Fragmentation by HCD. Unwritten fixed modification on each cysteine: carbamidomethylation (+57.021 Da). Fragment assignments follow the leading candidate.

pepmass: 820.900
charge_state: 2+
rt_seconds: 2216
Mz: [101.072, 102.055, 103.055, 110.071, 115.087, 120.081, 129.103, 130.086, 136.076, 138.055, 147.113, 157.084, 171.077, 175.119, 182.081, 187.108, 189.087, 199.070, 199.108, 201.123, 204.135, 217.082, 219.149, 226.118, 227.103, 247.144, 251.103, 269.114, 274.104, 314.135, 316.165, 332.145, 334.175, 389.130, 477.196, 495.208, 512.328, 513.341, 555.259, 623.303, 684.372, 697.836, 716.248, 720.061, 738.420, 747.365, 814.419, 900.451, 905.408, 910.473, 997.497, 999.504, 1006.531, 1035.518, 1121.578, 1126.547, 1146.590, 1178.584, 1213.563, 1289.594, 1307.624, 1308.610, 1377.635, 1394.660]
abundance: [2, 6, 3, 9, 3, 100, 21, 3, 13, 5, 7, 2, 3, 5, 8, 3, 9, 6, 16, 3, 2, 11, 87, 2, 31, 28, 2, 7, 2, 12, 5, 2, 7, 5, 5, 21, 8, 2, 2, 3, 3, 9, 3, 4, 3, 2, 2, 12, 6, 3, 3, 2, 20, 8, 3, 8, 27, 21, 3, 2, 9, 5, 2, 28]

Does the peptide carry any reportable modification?
No, nothing to report.

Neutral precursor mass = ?
1639.785 Da, where the mass equals 2 times (m/z − 1.00728).

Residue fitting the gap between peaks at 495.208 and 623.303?
Difference 128.095, in line with lysine (K) (residue mass 128.095).

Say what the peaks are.
182.081 y1+
269.114 y2+
495.208 y4+
623.303 y5+
1006.531 y9+
1178.584 y11+
1307.624 y12+
1394.660 y13+
697.836 y13++
747.365 y14++
247.144 b2+
334.175 b3+
905.408 b9+
1146.590 b11+
251.103 y2-H2O+
477.196 y4-H2O+
1377.635 y13-NH3+
316.165 b3-H2O+
219.149 a2+
187.108 VS internal
189.087 SE-CO internal
199.070 SE-H2O internal
199.108 PE-CO internal
217.082 SE internal
227.103 PE internal
274.104 SEG internal
314.135 PES internal
389.130 SEGD internal
102.055 Imm-E
120.081 Imm-F
136.076 Imm-Y

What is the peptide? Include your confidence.
FVSEGDGGRLKPESY, probability 99%

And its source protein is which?
Programmed cell death protein 4 (PDCD4, Q53EL6), residues 455 to 469.

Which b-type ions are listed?
b2, b3, b9 and b11.